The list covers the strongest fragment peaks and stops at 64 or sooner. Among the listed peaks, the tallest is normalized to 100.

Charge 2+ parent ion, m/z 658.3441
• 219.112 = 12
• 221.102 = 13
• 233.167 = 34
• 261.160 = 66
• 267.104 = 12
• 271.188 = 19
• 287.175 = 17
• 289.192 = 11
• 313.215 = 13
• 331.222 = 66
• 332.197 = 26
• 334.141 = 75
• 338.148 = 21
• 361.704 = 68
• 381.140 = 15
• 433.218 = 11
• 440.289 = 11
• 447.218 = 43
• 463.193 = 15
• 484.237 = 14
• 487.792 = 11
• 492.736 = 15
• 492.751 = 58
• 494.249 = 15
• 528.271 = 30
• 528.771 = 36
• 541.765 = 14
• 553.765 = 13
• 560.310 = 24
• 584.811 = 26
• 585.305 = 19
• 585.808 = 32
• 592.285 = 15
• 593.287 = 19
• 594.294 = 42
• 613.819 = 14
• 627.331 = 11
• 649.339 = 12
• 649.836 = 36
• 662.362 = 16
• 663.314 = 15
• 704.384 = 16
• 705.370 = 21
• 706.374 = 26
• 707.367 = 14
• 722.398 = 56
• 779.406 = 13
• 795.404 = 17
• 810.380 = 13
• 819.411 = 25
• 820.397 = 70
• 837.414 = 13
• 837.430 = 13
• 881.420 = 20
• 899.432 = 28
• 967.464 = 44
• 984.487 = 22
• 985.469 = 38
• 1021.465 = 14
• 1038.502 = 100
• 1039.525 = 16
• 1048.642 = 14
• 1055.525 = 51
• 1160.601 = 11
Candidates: {"FLAFDLYDRR": 0.99}
Molecular formula: C62H90N16O16
Precursor mass error: +1.2 ppm
Backbone bonds with an ion: 7 of 9
Neutral mass: 1314.674 Da
Annotated peaks:
| m/z | ion |
|---|---|
| 331.222 | y_2 |
| 722.398 | y_5 |
| 361.704 | y_5 2+ |
| 837.414 | y_6 |
| 984.487 | y_7 |
| 492.751 | y_7 2+ |
| 1055.525 | y_8 |
| 528.271 | y_8 2+ |
| 584.811 | y_9 2+ |
| 261.160 | b_2 |
| 332.197 | b_3 |
| 594.294 | b_5 |
| 707.367 | b_6 |
| 985.469 | b_8 |
| 592.285 | y_4-NH3 |
| 704.384 | y_5-H2O |
| 705.370 | y_5-NH3 |
| 819.411 | y_6-H2O |
| 820.397 | y_6-NH3 |
| 484.237 | y_7-NH3 2+ |
| 1038.502 | y_8-NH3 |
| 967.464 | b_8-H2O |
| 233.167 | a_2 |
| 649.339 | prec-H2O 2+ |
| 649.836 | prec-NH3 2+ |
| 219.112 | AF internal |
| 334.141 | AFD internal |
| 528.771 | y_8 2+ iso1 |

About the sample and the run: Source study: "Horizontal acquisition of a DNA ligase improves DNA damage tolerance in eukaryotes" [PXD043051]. The sample was obtained from Adineta vaga. Conditions of this sample: material: whole animal soluble protein extract. Digestion was done with trypsin. Tandem mass spectra were obtained on timsTOF Pro.